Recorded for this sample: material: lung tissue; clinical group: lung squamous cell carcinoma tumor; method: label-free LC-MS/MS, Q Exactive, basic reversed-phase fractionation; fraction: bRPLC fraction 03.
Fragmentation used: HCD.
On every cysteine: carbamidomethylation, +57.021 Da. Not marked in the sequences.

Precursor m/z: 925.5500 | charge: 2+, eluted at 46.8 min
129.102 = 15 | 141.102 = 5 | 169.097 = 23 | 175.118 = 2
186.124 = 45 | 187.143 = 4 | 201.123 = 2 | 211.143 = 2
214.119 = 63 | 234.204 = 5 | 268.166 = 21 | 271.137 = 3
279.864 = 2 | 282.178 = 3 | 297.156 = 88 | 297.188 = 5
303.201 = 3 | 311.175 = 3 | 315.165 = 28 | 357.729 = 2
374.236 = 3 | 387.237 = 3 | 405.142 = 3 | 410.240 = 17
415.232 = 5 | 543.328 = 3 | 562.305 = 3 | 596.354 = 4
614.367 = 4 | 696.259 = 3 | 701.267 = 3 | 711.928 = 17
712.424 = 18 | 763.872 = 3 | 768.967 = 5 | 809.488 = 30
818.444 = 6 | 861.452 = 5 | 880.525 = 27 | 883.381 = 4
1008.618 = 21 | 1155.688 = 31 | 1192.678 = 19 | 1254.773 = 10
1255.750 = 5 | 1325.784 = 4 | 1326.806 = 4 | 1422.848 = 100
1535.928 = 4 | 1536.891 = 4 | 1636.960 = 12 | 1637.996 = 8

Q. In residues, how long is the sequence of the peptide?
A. It has 17 residues.

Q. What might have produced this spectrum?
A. NVTLPAVFKAPIRPDIV
Estimated confidence: confident

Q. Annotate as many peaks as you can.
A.
| m/z | ion |
|---|---|
| 141.102 | int(PA-CO) |
| 169.097 | int(PA) |
| 186.124 | a_2 |
| 201.123 | int(VT) |
| 211.143 | int(LP) |
| 214.119 | b_2 |
| 268.166 | int(PAV) |
| 297.156 | b_3-H2O |
| 315.165 | b_3 |
| 410.240 | b_4-H2O |
| 415.232 | int(PAVF) |
| 543.328 | int(PAVFK) |
| 614.367 | int(PAVFKA) |
| 711.928 | y_13++ |
| 712.424 | y_13++ isotope |
| 809.488 | y_7 |
| 880.525 | y_8 |
| 1008.618 | y_9 |
| 1155.688 | y_10 |
| 1325.784 | y_12 |
| 1422.848 | y_13 |
| 1535.928 | y_14 |
| 1636.960 | y_15 |

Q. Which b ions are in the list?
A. b2 and b3.